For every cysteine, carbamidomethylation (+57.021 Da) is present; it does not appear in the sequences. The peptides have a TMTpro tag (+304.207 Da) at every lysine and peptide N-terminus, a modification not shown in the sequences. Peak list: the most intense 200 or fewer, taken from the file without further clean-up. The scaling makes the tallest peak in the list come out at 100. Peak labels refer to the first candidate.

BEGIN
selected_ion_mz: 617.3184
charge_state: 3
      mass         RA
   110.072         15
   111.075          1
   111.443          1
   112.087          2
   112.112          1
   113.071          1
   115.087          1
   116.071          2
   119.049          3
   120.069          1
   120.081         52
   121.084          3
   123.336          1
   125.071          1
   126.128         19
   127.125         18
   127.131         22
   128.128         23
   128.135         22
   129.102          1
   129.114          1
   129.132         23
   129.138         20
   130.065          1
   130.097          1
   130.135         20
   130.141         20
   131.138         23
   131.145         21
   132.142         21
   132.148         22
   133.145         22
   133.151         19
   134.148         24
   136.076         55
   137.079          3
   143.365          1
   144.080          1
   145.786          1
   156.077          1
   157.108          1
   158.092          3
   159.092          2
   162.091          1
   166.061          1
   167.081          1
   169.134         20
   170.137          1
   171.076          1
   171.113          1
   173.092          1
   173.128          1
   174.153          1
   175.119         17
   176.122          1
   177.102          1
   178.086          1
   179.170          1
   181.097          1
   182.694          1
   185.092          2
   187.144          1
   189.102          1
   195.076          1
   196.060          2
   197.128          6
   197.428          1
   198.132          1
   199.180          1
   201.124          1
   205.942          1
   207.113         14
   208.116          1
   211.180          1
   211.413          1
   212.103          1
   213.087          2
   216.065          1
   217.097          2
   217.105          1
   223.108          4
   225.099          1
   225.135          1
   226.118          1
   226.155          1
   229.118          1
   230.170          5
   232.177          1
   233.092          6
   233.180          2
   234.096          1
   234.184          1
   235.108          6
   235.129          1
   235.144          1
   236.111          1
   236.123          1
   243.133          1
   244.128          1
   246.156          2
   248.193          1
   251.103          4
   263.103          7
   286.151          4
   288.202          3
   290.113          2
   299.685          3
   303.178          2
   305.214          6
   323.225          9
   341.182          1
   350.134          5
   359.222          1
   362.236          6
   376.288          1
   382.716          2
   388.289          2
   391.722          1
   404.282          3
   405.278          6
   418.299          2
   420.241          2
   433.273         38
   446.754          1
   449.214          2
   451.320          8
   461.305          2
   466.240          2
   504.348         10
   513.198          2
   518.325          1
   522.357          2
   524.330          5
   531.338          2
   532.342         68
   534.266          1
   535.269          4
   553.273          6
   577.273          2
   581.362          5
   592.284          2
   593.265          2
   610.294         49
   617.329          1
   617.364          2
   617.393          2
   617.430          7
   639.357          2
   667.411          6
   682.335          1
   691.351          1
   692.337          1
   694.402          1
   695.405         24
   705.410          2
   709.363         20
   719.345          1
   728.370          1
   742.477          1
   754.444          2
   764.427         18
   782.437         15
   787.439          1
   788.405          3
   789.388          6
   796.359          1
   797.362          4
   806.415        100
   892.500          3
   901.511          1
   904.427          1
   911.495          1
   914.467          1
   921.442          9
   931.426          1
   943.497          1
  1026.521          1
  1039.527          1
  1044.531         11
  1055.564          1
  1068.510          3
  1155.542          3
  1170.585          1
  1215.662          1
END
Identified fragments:
175.119	y1 +R
303.178	y2 +Q
466.240	y3 +Y
553.273	y4 +S
610.294	y5 +G
709.363	y6 +V
806.415	y7 +P
921.442	y8 +D
1068.510	y9 +F
1155.542	y10 +S
362.236	b1 +G
433.273	b2 +A
532.342	b3 +V
695.405	b4 +Y
782.437	b5 +S
1044.531	b7 +FD
157.108	y1-H2O
158.092	y1-NH3
286.151	y2-NH3
449.214	y3-NH3
592.284	y5-H2O
593.265	y5-NH3
691.351	y6-H2O
692.337	y6-NH3
788.405	y7-H2O
789.388	y7-NH3
764.427	b5-H2O
911.495	b6-H2O
1026.521	b7-H2O
405.278	a2
504.348	a3
667.411	a4
754.444	a5
169.134	internal PV-CO
171.113	internal AV
185.092	internal DP-CO
197.128	internal PV
207.113	internal SF-CO
213.087	internal DP
217.097	internal SF-H2O
223.108	internal YS-CO
226.118	internal VGS-H2O
233.092	internal YS-H2O
235.108	internal SF
244.128	internal VGS
251.103	internal YS
263.103	internal FD
341.182	internal PVGS
350.134	internal SFD
513.198	internal YSFD
112.087	imm. R-NH3
120.081	imm. F
129.114	imm. R
136.076	imm. Y
305.214	cleaved tag
126.128	reporter
127.125	reporter
127.131	reporter
128.128	reporter
128.135	reporter
129.132	reporter
129.138	reporter
130.135	reporter
130.141	reporter
131.138	reporter
131.145	reporter
132.142	reporter
132.148	reporter
133.145	reporter
133.151	reporter
134.148	reporter
121.084	imm. F 13C
137.079	imm. Y 13C
170.137	internal PV-CO 13C
176.122	y1 13C
198.132	internal PV 13C
208.116	internal SF-CO 13C
234.096	internal YS-H2O 13C
236.111	internal SF 13C
Leading candidate: GAVYSFDPVGSYQR 0.99
Formula: C78[13C]7H125N19[15N]2O25
Calculated mass: 1848.9331 Da
Precursor mass error: +0.1 ppm
Intensity explained: 86%
Backbone bonds with an ion: 13 of 13
Organism: Python bivittatus
Precursor neutral mass: 1848.933 Da

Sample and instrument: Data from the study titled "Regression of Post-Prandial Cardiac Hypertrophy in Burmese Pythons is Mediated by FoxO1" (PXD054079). Organism: Python bivittatus. The sample: material: heart ventricle tissue; mixed: pooled feeding timepoints (TMT multiplex). The digest was prepared with trypsin. Mass spectrometer: Q Exactive HF-X. These are deconvoluted peaks, so an ion of higher charge, the precursor included, can appear at its 1+ m/z.